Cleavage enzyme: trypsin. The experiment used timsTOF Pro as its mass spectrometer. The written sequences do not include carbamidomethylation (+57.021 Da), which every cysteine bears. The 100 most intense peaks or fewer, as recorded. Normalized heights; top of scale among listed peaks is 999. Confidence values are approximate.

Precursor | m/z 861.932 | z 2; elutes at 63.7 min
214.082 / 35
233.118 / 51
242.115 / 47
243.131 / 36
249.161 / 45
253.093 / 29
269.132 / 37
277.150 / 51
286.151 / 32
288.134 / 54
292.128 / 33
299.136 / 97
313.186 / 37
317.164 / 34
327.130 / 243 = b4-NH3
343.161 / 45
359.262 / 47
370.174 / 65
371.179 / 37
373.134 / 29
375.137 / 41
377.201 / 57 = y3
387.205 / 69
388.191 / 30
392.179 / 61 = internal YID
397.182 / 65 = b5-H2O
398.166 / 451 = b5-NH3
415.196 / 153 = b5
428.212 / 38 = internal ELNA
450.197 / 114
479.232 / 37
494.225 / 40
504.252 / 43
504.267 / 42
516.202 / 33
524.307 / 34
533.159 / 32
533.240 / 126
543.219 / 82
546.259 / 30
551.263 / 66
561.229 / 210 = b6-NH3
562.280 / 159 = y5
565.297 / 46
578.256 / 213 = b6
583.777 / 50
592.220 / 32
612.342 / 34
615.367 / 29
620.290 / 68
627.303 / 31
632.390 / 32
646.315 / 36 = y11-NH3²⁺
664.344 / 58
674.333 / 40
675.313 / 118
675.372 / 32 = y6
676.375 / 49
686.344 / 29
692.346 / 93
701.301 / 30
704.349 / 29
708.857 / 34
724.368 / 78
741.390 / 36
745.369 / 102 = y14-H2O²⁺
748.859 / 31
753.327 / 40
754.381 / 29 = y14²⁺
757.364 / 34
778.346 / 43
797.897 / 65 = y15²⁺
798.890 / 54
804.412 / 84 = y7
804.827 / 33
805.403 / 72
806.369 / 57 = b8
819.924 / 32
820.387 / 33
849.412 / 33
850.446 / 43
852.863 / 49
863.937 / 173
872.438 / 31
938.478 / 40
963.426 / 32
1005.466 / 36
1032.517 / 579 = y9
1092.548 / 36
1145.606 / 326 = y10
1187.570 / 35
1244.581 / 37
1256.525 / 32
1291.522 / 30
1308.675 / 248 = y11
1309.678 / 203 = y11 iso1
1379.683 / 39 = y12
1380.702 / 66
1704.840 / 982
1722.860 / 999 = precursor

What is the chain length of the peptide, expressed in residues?
16 residues long.

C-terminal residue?
K, lysine.

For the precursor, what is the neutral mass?
1721.849 Da, from (m/z − 1.00728) × 2.

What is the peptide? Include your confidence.
QSGAAYIDLELNATEK (confidence 99%)

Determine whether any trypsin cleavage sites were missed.
Count: 0.

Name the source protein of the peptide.
Iron complex outermembrane recepter protein (SAMN05444388_101451, A0A1M5GK54), residues 555 to 570.

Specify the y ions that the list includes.
y3, y5, y6, y7, y9, y10, y11, y12, y14 and y15.

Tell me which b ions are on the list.
b5, b6 and b8.